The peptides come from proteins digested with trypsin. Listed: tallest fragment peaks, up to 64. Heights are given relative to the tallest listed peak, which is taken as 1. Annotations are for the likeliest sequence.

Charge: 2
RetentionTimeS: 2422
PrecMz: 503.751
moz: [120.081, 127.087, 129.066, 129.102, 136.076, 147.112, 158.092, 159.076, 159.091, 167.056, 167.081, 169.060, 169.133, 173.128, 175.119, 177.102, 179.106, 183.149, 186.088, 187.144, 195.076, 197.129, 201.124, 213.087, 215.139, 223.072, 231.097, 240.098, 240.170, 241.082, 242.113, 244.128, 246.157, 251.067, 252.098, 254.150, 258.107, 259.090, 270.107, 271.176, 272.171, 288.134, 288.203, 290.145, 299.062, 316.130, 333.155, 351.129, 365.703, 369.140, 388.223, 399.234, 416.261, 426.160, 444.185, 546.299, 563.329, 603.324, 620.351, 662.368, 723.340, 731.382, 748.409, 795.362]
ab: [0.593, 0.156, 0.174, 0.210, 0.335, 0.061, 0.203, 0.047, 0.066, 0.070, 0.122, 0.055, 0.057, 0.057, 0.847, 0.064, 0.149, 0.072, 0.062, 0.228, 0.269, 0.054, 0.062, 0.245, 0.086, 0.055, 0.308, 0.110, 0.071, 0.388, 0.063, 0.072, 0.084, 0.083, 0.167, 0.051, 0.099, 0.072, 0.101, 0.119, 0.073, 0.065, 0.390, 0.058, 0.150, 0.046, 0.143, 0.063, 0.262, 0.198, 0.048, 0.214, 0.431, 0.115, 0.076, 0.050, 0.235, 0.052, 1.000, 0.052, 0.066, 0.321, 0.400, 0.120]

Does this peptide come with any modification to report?
No reportable modification.

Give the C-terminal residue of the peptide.
Residue: arginine (R).

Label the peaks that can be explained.
175.119 y1 +R
288.203 y2 +L
416.261 y3 +Q
563.329 y4 +F
620.351 y5 +G
748.409 y6 +Q
259.090 b2 +EE
158.092 y1-17
271.176 y2-17
399.234 y3-17
546.299 y4-17
603.324 y5-17
731.382 y6-17
241.082 b2-18
369.140 b3-18
426.160 b4-18
231.097 a2
186.088 internal QG
240.098 internal EQ-18
258.107 internal EQ
333.155 internal QGF
120.081 imm. F

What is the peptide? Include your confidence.
EEQGFQLR
Posterior probability: 99%

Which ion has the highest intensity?
The peak at m/z 620.351 is the ion y5, which here means the last 5 residues (GFQLR), charge 1+.

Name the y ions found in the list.
y1, y2, y3, y4, y5 and y6.

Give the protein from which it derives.
RNA helicase (PTSG_08233, F2UID7, Salpingoeca rosetta), residues 556 to 563.